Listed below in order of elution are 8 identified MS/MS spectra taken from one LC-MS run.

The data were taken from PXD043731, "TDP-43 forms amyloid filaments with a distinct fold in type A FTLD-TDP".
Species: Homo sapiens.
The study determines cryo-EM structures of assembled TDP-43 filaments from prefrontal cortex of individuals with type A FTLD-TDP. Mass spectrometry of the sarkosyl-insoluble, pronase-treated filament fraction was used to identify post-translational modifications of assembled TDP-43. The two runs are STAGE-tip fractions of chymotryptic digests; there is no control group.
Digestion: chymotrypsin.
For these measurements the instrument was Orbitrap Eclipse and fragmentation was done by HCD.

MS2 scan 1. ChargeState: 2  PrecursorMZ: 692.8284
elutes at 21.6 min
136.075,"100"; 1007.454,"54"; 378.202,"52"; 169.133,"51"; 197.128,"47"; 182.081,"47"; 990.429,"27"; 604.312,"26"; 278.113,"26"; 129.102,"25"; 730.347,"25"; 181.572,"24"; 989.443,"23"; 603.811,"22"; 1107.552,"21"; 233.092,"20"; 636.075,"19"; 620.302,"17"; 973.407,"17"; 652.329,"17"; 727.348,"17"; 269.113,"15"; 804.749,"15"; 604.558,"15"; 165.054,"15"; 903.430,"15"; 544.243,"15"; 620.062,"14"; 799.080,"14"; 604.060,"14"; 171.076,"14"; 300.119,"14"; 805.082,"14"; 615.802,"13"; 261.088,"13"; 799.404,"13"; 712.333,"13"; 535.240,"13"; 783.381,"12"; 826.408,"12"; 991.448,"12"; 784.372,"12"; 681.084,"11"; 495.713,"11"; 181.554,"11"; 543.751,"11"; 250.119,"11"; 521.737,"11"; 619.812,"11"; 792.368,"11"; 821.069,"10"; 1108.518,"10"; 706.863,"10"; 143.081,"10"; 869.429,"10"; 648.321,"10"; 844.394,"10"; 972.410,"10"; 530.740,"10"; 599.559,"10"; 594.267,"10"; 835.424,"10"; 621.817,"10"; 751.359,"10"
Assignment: YNGTNNKNTPVY (good)
PTMs: none | Monoisotopic mass: 1383.6419 Da | Error: +0.3 ppm | Neutral mass: 1383.642 Da
Annotation:
136.075,"100" [imm(Y)]; 1007.454,"54" [b9+]; 378.202,"52" [y3+]; 169.133,"51" [?]; 197.128,"47" [?]; 182.081,"47" [y1+]; 990.429,"27" [b9-NH3+]; 604.312,"26" [?]; 278.113,"26" [b2+]; 129.102,"25" [?]; 730.347,"25" [?]; 181.572,"24" [?]; 989.443,"23" [b9-H2O+]; 603.811,"22" [?]; 1107.552,"21" [y10+]; 233.092,"20" [?]; 636.075,"19" [?]; 620.302,"17" [?]; 973.407,"17" [?]; 652.329,"17" [?]; 727.348,"17" [?]; 269.113,"15" [?]; 804.749,"15" [?]; 604.558,"15" [?]; 165.054,"15" [?]; 903.430,"15" [?]; 544.243,"15" [b10-NH3++]; 620.062,"14" [?]; 799.080,"14" [?]; 604.060,"14" [?]; 171.076,"14" [?]; 300.119,"14" [?]; 805.082,"14" [?]; 615.802,"13" [?]; 261.088,"13" [b2-NH3+]; 799.404,"13" [?]; 712.333,"13" [?]; 535.240,"13" [?]; 783.381,"12" [?]; 826.408,"12" [?]; 991.448,"12" [?]; 784.372,"12" [?]; 681.084,"11" [?]; 495.713,"11" [b9-NH3++]; 181.554,"11" [?]; 543.751,"11" [b10-H2O++]; 250.119,"11" [a2+]; 521.737,"11" [?]; 619.812,"11" [?]; 792.368,"11" [b7+]; 821.069,"10" [?]; 1108.518,"10" [?]; 706.863,"10" [?]; 143.081,"10" [?]; 869.429,"10" [?]; 648.321,"10" [?]; 844.394,"10" [?]; 972.410,"10" [?]; 530.740,"10" [?]; 599.559,"10" [?]; 594.267,"10" [?]; 835.424,"10" [y7+]; 621.817,"10" [?]; 751.359,"10" [?]

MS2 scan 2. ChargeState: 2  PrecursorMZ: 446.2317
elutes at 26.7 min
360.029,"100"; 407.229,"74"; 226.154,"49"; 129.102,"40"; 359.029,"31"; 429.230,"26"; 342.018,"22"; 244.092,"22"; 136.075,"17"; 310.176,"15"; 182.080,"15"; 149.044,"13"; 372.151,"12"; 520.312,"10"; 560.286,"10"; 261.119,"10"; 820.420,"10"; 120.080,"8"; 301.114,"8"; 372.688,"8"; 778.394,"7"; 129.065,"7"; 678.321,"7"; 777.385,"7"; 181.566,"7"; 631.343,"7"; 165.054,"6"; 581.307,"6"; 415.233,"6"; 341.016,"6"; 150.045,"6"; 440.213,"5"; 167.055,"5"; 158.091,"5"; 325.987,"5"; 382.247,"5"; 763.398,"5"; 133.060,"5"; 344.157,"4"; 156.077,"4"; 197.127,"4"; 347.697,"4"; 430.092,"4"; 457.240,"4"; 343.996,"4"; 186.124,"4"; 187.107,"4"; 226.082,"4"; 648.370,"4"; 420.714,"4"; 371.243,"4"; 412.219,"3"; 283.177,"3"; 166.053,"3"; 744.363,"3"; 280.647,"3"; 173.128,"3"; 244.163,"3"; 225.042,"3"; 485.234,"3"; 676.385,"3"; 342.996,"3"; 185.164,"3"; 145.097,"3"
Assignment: AGDQIPKY (firm)
PTMs: none | Monoisotopic mass: 890.4498 Da | Error: -1.0 ppm | Neutral mass: 890.449 Da
Annotation:
360.029,"100" [?]; 407.229,"74" [y3+]; 226.154,"49" [?]; 129.102,"40" [?]; 359.029,"31" [?]; 429.230,"26" [?]; 342.018,"22" [?]; 244.092,"22" [b3+]; 136.075,"17" [imm(Y)]; 310.176,"15" [y2+]; 182.080,"15" [y1+]; 149.044,"13" [?]; 372.151,"12" [b4+]; 520.312,"10" [y4+]; 560.286,"10" [?]; 261.119,"10" [?]; 820.420,"10" [y7+]; 120.080,"8" [?]; 301.114,"8" [internal-GDQ]; 372.688,"8" [?]; 778.394,"7" [?]; 129.065,"7" [b2+]; 678.321,"7" [?]; 777.385,"7" [?]; 181.566,"7" [?]; 631.343,"7" [y5-NH3+]; 165.054,"6" [?]; 581.307,"6" [?]; 415.233,"6" [?]; 341.016,"6" [?]; 150.045,"6" [?]; 440.213,"5" [?]; 167.055,"5" [?]; 158.091,"5" [?]; 325.987,"5" [?]; 382.247,"5" [?]; 763.398,"5" [y6+]; 133.060,"5" [?]; 344.157,"4" [a4+]; 156.077,"4" [?]; 197.127,"4" [?]; 347.697,"4" [?]; 430.092,"4" [?]; 457.240,"4" [a5+]; 343.996,"4" [?]; 186.124,"4" [?]; 187.107,"4" [?]; 226.082,"4" [b3-H2O+]; 648.370,"4" [y5+]; 420.714,"4" [?]; 371.243,"4" [?]; 412.219,"3" [?]; 283.177,"3" [?]; 166.053,"3" [?]; 744.363,"3" [?]; 280.647,"3" [?]; 173.128,"3" [?]; 244.163,"3" [?]; 225.042,"3" [?]; 485.234,"3" [b5+]; 676.385,"3" [?]; 342.996,"3" [?]; 185.164,"3" [?]; 145.097,"3" [?]

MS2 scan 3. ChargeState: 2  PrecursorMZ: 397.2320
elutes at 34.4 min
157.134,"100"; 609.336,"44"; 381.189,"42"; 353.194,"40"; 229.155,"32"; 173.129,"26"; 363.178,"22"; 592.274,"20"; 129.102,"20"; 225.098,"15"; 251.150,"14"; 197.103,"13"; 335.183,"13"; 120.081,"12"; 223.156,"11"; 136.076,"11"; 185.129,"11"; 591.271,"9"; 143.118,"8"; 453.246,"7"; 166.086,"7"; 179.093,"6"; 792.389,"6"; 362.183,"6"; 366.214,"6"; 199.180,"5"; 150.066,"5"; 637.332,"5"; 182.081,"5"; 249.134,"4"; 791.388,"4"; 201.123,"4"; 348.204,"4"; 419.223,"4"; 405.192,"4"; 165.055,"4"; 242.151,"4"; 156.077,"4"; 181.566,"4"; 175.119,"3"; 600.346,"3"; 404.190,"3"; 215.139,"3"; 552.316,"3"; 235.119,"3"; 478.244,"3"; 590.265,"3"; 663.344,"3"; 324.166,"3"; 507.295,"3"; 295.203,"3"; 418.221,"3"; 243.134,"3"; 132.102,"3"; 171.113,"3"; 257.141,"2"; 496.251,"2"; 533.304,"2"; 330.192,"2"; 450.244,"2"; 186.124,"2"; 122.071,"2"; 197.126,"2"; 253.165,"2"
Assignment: AIGVSHPL (firm)
PTMs: none | Monoisotopic mass: 792.4494 Da | Error: +0.1 ppm | Neutral mass: 792.449 Da
Annotation:
157.134,"100" [a2+]; 609.336,"44" [y6+]; 381.189,"42" [internal-GVSH]; 353.194,"40" [?]; 229.155,"32" [y2+]; 173.129,"26" [?]; 363.178,"22" [?]; 592.274,"20" [?]; 129.102,"20" [?]; 225.098,"15" [?]; 251.150,"14" [?]; 197.103,"13" [?]; 335.183,"13" [?]; 120.081,"12" [?]; 223.156,"11" [?]; 136.076,"11" [?]; 185.129,"11" [b2+]; 591.271,"9" [?]; 143.118,"8" [?]; 453.246,"7" [y4+]; 166.086,"7" [?]; 179.093,"6" [?]; 792.389,"6" [?]; 362.183,"6" [?]; 366.214,"6" [y3+]; 199.180,"5" [?]; 150.066,"5" [?]; 637.332,"5" [?]; 182.081,"5" [?]; 249.134,"4" [?]; 791.388,"4" [?]; 201.123,"4" [?]; 348.204,"4" [y3-H2O+]; 419.223,"4" [?]; 405.192,"4" [?]; 165.055,"4" [?]; 242.151,"4" [b3+]; 156.077,"4" [?]; 181.566,"4" [?]; 175.119,"3" [?]; 600.346,"3" [?]; 404.190,"3" [?]; 215.139,"3" [?]; 552.316,"3" [y5+]; 235.119,"3" [?]; 478.244,"3" [?]; 590.265,"3" [?]; 663.344,"3" [?]; 324.166,"3" [internal-VSH]; 507.295,"3" [?]; 295.203,"3" [?]; 418.221,"3" [?]; 243.134,"3" [?]; 132.102,"3" [y1+]; 171.113,"3" [?]; 257.141,"2" [?]; 496.251,"2" [?]; 533.304,"2" [?]; 330.192,"2" [?]; 450.244,"2" [?]; 186.124,"2" [?]; 122.071,"2" [?]; 197.126,"2" [?]; 253.165,"2" [?]

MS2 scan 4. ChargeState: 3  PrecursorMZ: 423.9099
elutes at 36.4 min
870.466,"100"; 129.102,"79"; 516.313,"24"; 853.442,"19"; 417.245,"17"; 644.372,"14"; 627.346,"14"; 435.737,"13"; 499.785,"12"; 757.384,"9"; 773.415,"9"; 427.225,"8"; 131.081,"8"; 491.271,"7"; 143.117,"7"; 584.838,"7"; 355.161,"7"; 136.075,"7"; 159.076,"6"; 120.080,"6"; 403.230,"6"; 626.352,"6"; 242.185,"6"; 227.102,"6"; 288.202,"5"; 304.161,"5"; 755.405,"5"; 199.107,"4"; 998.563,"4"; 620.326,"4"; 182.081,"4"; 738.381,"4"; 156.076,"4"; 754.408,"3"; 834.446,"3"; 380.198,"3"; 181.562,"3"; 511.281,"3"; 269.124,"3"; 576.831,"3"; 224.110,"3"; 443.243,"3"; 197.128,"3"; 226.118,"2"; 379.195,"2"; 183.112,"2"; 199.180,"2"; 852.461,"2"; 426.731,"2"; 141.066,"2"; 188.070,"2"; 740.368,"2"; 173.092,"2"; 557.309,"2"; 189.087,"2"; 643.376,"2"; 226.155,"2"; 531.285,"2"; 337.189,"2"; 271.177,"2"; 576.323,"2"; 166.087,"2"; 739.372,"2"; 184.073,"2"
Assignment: TGLKPEQVERL (firm)
PTMs: none | Monoisotopic mass: 1268.7089 Da | Error: -0.8 ppm | Neutral mass: 1268.708 Da
Annotation:
870.466,"100" [y7+]; 129.102,"79" [?]; 516.313,"24" [y4+]; 853.442,"19" [y7-NH3+]; 417.245,"17" [y3+]; 644.372,"14" [y5+]; 627.346,"14" [y5-NH3+]; 435.737,"13" [y7++]; 499.785,"12" [y8++]; 757.384,"9" [?]; 773.415,"9" [y6+]; 427.225,"8" [y7-NH3++]; 131.081,"8" [a2+]; 491.271,"7" [y8-NH3++]; 143.117,"7" [?]; 584.838,"7" [y10++]; 355.161,"7" [internal-PEQ]; 136.075,"7" [?]; 159.076,"6" [b2+]; 120.080,"6" [?]; 403.230,"6" [?]; 626.352,"6" [b6+]; 242.185,"6" [internal-LK]; 227.102,"6" [internal-PE]; 288.202,"5" [y2+]; 304.161,"5" [?]; 755.405,"5" [y6-H2O+]; 199.107,"4" [internal-PE-CO]; 998.563,"4" [y8+]; 620.326,"4" [?]; 182.081,"4" [?]; 738.381,"4" [?]; 156.076,"4" [?]; 754.408,"3" [b7+]; 834.446,"3" [?]; 380.198,"3" [?]; 181.562,"3" [?]; 511.281,"3" [?]; 269.124,"3" [?]; 576.831,"3" [?]; 224.110,"3" [?]; 443.243,"3" [?]; 197.128,"3" [?]; 226.118,"2" [?]; 379.195,"2" [?]; 183.112,"2" [?]; 199.180,"2" [?]; 852.461,"2" [y7-H2O+]; 426.731,"2" [y7-H2O++]; 141.066,"2" [b2-H2O+]; 188.070,"2" [?]; 740.368,"2" [?]; 173.092,"2" [?]; 557.309,"2" [?]; 189.087,"2" [?]; 643.376,"2" [?]; 226.155,"2" [internal-KP]; 531.285,"2" [?]; 337.189,"2" [?]; 271.177,"2" [y2-NH3+]; 576.323,"2" [y10-NH3++]; 166.087,"2" [?]; 739.372,"2" [internal-PEQVER]; 184.073,"2" [?]

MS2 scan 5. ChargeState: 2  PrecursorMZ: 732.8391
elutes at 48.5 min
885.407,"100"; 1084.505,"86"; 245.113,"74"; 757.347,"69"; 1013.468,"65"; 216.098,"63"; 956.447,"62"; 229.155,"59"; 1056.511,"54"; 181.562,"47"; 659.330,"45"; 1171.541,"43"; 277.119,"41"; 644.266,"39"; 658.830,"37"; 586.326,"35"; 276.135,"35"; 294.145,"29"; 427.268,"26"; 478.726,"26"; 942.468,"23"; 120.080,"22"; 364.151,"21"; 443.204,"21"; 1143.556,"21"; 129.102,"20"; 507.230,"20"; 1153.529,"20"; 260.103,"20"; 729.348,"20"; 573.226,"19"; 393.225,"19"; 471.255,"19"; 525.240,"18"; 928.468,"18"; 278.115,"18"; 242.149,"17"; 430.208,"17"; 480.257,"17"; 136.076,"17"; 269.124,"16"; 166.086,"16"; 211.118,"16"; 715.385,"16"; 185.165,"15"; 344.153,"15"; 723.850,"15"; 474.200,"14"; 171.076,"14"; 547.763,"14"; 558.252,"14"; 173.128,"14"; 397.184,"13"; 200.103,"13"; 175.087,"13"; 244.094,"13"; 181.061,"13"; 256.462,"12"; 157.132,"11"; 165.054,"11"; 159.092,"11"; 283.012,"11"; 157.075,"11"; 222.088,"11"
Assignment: DDRADALQAGASQF (firm)
PTMs: none | Monoisotopic mass: 1463.6641 Da | Error: -0.3 ppm | Neutral mass: 1463.664 Da
Annotation:
885.407,"100" [b8+]; 1084.505,"86" [b11+]; 245.113,"74" [?]; 757.347,"69" [b7+]; 1013.468,"65" [b10+]; 216.098,"63" [internal-SQ]; 956.447,"62" [b9+]; 229.155,"59" [?]; 1056.511,"54" [a11+]; 181.562,"47" [?]; 659.330,"45" [?]; 1171.541,"43" [b12+]; 277.119,"41" [y2-NH3+]; 644.266,"39" [b6+]; 658.830,"37" [?]; 586.326,"35" [?]; 276.135,"35" [y2-H2O+]; 294.145,"29" [y2+]; 427.268,"26" [?]; 478.726,"26" [b9++]; 942.468,"23" [?]; 120.080,"22" [imm(F)]; 364.151,"21" [y3-NH3+]; 443.204,"21" [b8++]; 1143.556,"21" [?]; 129.102,"20" [?]; 507.230,"20" [b10++]; 1153.529,"20" [b12-H2O+]; 260.103,"20" [?]; 729.348,"20" [?]; 573.226,"19" [b5+]; 393.225,"19" [?]; 471.255,"19" [?]; 525.240,"18" [?]; 928.468,"18" [?]; 278.115,"18" [?]; 242.149,"17" [internal-LQ]; 430.208,"17" [?]; 480.257,"17" [?]; 136.076,"17" [?]; 269.124,"16" [?]; 166.086,"16" [y1+]; 211.118,"16" [?]; 715.385,"16" [?]; 185.165,"15" [?]; 344.153,"15" [?]; 723.850,"15" [?]; 474.200,"14" [?]; 171.076,"14" [?]; 547.763,"14" [?]; 558.252,"14" [?]; 173.128,"14" [?]; 397.184,"13" [?]; 200.103,"13" [internal-QA]; 175.087,"13" [?]; 244.094,"13" [?]; 181.061,"13" [?]; 256.462,"12" [?]; 157.132,"11" [?]; 165.054,"11" [?]; 159.092,"11" [?]; 283.012,"11" [?]; 157.075,"11" [?]; 222.088,"11" [?]

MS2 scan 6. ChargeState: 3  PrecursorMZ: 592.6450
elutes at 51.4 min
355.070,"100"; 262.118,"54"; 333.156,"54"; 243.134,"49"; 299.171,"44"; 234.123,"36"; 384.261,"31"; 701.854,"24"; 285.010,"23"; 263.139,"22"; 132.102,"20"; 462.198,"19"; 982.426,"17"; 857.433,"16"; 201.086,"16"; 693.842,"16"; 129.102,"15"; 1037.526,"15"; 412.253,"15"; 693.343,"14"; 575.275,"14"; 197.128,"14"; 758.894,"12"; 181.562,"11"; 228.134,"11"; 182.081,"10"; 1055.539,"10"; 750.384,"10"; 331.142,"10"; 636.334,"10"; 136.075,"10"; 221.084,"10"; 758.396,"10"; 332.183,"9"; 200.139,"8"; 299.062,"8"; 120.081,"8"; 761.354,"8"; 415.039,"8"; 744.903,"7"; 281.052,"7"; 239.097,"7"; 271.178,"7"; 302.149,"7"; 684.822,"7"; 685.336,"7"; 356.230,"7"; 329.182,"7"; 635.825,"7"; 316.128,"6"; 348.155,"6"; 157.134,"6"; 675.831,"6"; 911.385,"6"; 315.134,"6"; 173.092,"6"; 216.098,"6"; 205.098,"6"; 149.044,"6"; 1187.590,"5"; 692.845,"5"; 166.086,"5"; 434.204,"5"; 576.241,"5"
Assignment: KQVM[Oxidation]EEKLNATNIEL (good)
PTMs: oxidation on M4 | Monoisotopic mass: 1774.9135 Da | Error: -0.2 ppm | Neutral mass: 1774.913 Da
Annotation:
355.070,"100" [?]; 262.118,"54" [?]; 333.156,"54" [?]; 243.134,"49" [y2-H2O+]; 299.171,"44" [?]; 234.123,"36" [?]; 384.261,"31" [?]; 701.854,"24" [b12++]; 285.010,"23" [?]; 263.139,"22" [?]; 132.102,"20" [y1+]; 462.198,"19" [?]; 982.426,"17" [?]; 857.433,"16" [?]; 201.086,"16" [?]; 693.842,"16" [b12-NH3++ iso1]; 129.102,"15" [?]; 1037.526,"15" [?]; 412.253,"15" [?]; 693.343,"14" [b12-NH3++]; 575.275,"14" [?]; 197.128,"14" [?]; 758.894,"12" [b13++ iso1]; 181.562,"11" [?]; 228.134,"11" [?]; 182.081,"10" [?]; 1055.539,"10" [?]; 750.384,"10" [?]; 331.142,"10" [?]; 636.334,"10" [?]; 136.075,"10" [?]; 221.084,"10" [?]; 758.396,"10" [b13++]; 332.183,"9" [?]; 200.139,"8" [?]; 299.062,"8" [?]; 120.081,"8" [b2-H2O++]; 761.354,"8" [b6+]; 415.039,"8" [?]; 744.903,"7" [?]; 281.052,"7" [?]; 239.097,"7" [?]; 271.178,"7" [?]; 302.149,"7" [?]; 684.822,"7" [?]; 685.336,"7" [?]; 356.230,"7" [b3+]; 329.182,"7" [?]; 635.825,"7" [b11-H2O++]; 316.128,"6" [?]; 348.155,"6" [?]; 157.134,"6" [?]; 675.831,"6" [?]; 911.385,"6" [?]; 315.134,"6" [?]; 173.092,"6" [?]; 216.098,"6" [?]; 205.098,"6" [?]; 149.044,"6" [?]; 1187.590,"5" [b10+]; 692.845,"5" [b12-H2O++]; 166.086,"5" [?]; 434.204,"5" [?]; 576.241,"5" [?]

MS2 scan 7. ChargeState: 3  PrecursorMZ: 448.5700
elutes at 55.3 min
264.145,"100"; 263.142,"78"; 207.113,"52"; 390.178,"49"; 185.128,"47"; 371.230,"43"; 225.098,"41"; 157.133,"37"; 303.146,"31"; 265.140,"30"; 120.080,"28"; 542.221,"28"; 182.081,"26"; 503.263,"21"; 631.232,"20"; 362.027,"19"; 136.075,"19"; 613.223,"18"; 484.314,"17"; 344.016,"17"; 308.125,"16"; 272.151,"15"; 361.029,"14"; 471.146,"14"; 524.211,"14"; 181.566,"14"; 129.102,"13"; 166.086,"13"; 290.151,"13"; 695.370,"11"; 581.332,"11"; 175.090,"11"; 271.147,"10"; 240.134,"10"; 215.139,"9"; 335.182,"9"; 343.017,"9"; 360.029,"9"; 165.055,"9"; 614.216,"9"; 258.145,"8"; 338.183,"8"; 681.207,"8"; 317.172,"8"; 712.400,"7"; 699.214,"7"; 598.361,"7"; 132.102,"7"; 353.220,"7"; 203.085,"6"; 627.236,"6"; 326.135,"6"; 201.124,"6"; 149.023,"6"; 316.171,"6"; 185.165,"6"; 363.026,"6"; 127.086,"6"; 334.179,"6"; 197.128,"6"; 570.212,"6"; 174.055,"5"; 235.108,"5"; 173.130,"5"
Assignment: KELINNELSHF (firm)
PTMs: none | Monoisotopic mass: 1342.6881 Da | Error: +0.0 ppm | Neutral mass: 1342.688 Da
Annotation:
264.145,"100" [?]; 263.142,"78" [?]; 207.113,"52" [?]; 390.178,"49" [y3+]; 185.128,"47" [?]; 371.230,"43" [b3+]; 225.098,"41" [?]; 157.133,"37" [?]; 303.146,"31" [y2+]; 265.140,"30" [?]; 120.080,"28" [imm(F)]; 542.221,"28" [?]; 182.081,"26" [?]; 503.263,"21" [y4+]; 631.232,"20" [?]; 362.027,"19" [?]; 136.075,"19" [?]; 613.223,"18" [?]; 484.314,"17" [b4+]; 344.016,"17" [?]; 308.125,"16" [?]; 272.151,"15" [?]; 361.029,"14" [?]; 471.146,"14" [?]; 524.211,"14" [?]; 181.566,"14" [?]; 129.102,"13" [?]; 166.086,"13" [y1+]; 290.151,"13" [?]; 695.370,"11" [b6-NH3+]; 581.332,"11" [b5-NH3+]; 175.090,"11" [?]; 271.147,"10" [?]; 240.134,"10" [b2-H2O+]; 215.139,"9" [?]; 335.182,"9" [?]; 343.017,"9" [?]; 360.029,"9" [?]; 165.055,"9" [?]; 614.216,"9" [?]; 258.145,"8" [b2+]; 338.183,"8" [internal-LSH]; 681.207,"8" [?]; 317.172,"8" [?]; 712.400,"7" [b6+]; 699.214,"7" [?]; 598.361,"7" [b5+]; 132.102,"7" [?]; 353.220,"7" [b3-H2O+]; 203.085,"6" [?]; 627.236,"6" [?]; 326.135,"6" [?]; 201.124,"6" [?]; 149.023,"6" [?]; 316.171,"6" [?]; 185.165,"6" [?]; 363.026,"6" [?]; 127.086,"6" [?]; 334.179,"6" [?]; 197.128,"6" [?]; 570.212,"6" [?]; 174.055,"5" [?]; 235.108,"5" [?]; 173.130,"5" [?]

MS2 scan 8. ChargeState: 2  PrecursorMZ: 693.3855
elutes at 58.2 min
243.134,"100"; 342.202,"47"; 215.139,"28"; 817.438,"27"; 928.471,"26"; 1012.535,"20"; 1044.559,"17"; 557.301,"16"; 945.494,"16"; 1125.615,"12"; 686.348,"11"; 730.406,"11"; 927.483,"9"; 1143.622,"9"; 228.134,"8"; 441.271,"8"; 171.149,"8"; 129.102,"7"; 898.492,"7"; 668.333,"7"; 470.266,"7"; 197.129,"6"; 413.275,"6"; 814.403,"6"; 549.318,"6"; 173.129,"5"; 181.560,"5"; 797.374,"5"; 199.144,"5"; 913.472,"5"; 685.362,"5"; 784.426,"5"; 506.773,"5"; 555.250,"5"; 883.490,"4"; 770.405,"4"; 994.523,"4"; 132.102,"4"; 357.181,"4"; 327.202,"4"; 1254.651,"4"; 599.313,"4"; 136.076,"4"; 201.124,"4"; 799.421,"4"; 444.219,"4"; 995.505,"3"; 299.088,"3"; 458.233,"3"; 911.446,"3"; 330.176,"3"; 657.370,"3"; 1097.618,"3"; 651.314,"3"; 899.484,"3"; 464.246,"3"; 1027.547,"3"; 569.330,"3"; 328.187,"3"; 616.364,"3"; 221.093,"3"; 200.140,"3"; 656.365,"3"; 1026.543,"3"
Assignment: LEVVQSGGKNIEL (firm)
PTMs: none | Monoisotopic mass: 1384.7562 Da | Error: +0.2 ppm | Neutral mass: 1384.756 Da
Annotation:
243.134,"100" [b2+]; 342.202,"47" [b3+]; 215.139,"28" [a2+]; 817.438,"27" [y8+]; 928.471,"26" [y9-NH3+]; 1012.535,"20" [b10+]; 1044.559,"17" [y10+]; 557.301,"16" [?]; 945.494,"16" [y9+]; 1125.615,"12" [b11+]; 686.348,"11" [?]; 730.406,"11" [y7+]; 927.483,"9" [y9-H2O+]; 1143.622,"9" [y11+]; 228.134,"8" [internal-VQ]; 441.271,"8" [b4+]; 171.149,"8" [internal-VV-CO]; 129.102,"7" [?]; 898.492,"7" [b9+]; 668.333,"7" [?]; 470.266,"7" [y4-H2O+]; 197.129,"6" [?]; 413.275,"6" [a4+]; 814.403,"6" [?]; 549.318,"6" [?]; 173.129,"5" [?]; 181.560,"5" [?]; 797.374,"5" [?]; 199.144,"5" [internal-VV]; 913.472,"5" [?]; 685.362,"5" [?]; 784.426,"5" [?]; 506.773,"5" [b10++]; 555.250,"5" [?]; 883.490,"4" [?]; 770.405,"4" [b8+]; 994.523,"4" [b10-H2O+]; 132.102,"4" [y1+]; 357.181,"4" [?]; 327.202,"4" [internal-VVQ]; 1254.651,"4" [b12+]; 599.313,"4" [?]; 136.076,"4" [?]; 201.124,"4" [?]; 799.421,"4" [y8-H2O+]; 444.219,"4" [?]; 995.505,"3" [b10-NH3+]; 299.088,"3" [?]; 458.233,"3" [?]; 911.446,"3" [?]; 330.176,"3" [internal-SGGK]; 657.370,"3" [?]; 1097.618,"3" [?]; 651.314,"3" [?]; 899.484,"3" [?]; 464.246,"3" [y9-H2O++]; 1027.547,"3" [y10-NH3+]; 569.330,"3" [b5+]; 328.187,"3" [y6-H2O++]; 616.364,"3" [y5+]; 221.093,"3" [?]; 200.140,"3" [internal-VQ-CO]; 656.365,"3" [b6+]; 1026.543,"3" [y10-H2O+]